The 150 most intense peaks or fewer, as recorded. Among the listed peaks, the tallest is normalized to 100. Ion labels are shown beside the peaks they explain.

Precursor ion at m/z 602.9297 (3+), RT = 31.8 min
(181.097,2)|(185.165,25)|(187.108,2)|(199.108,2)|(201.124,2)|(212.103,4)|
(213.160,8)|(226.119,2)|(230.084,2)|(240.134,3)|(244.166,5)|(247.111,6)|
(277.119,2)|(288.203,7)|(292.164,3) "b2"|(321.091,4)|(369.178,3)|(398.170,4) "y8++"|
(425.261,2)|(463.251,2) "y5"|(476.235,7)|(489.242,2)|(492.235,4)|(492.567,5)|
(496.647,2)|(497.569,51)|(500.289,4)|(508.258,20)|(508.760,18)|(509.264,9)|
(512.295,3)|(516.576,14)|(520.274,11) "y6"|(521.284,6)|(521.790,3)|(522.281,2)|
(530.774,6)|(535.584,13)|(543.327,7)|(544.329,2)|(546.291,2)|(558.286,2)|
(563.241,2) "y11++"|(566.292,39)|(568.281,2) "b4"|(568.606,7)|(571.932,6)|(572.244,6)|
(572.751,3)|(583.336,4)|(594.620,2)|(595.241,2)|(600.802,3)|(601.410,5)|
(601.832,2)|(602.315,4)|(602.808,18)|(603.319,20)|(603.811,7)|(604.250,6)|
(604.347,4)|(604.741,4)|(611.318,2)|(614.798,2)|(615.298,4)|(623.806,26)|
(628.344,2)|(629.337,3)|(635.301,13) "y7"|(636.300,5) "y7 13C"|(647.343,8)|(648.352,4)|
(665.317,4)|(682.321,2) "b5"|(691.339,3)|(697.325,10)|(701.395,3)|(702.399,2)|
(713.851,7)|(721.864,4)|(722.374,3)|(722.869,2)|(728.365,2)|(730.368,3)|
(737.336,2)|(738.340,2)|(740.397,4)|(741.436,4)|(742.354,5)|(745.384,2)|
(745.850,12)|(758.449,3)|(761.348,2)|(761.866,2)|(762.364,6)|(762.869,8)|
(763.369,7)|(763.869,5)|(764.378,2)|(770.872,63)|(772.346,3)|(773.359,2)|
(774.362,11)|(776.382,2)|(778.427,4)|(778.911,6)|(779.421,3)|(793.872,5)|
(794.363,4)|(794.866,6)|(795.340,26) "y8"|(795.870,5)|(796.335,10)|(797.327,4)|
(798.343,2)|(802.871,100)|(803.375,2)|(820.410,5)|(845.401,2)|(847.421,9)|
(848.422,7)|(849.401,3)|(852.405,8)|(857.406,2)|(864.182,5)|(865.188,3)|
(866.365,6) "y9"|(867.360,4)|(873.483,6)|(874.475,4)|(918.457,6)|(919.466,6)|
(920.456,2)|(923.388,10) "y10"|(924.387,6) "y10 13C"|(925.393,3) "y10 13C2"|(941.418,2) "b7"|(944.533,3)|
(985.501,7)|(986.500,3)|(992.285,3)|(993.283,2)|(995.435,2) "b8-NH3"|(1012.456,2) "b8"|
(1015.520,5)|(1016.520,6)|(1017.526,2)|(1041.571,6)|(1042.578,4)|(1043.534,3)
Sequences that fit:
* YKFENW(ox)GAC(cam)DGGTGTK, weak, 40%
Precursor neutral mass: 1805.767 Da

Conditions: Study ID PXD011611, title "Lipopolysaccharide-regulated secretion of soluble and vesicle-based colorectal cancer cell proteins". Biological source: Homo sapiens. Conditions of this sample: health: colorectal cancer. Peptides were produced with trypsin as the protease. Run on Q Exactive, fragmented with HCD.